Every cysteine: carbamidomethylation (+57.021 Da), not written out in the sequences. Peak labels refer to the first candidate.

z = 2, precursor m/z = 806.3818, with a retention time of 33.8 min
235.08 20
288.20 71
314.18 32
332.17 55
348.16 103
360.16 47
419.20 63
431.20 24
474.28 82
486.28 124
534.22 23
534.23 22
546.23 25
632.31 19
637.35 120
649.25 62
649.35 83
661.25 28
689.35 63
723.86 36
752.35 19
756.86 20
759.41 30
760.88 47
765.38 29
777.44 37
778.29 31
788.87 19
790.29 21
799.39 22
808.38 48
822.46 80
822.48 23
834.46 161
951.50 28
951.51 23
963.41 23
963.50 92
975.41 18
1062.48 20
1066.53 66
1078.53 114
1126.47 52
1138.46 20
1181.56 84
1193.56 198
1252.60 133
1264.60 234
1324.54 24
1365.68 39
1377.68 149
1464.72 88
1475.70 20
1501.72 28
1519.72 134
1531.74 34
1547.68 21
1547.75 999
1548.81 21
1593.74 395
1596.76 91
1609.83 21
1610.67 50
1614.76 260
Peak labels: y2 (288.20) | y3 (474.28) | y4 (637.35) | y6 (822.46) | y7 (951.50) | y8 (1066.53) | y9 (1181.56) | y10 (1252.60) | y11 (1365.68) | b3 (360.16) | b4 (431.20) | b5 (546.23) | b6 (661.25) | b7 (790.29) | b9 (975.41) | b10 (1138.46) | b11 (1324.54) | a3 (332.17)
Leading candidate: [+27.9949]-MSLADDEGKYWLR
Estimated confidence: 45%
Competing matches: MS[+27.9949]LADDEGKYWLR, 40%
Localization is not certain.
From protein: T9SS C-terminal target domain-containing protein (D1632_04965, A0A3M7LFJ5) | Position in protein: 582-594

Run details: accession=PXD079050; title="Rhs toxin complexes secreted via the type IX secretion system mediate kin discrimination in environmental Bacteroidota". This sample is of Chryseobacterium nematophagum origin. Protease: trypsin. Instrument of acquisition: timsTOF HT.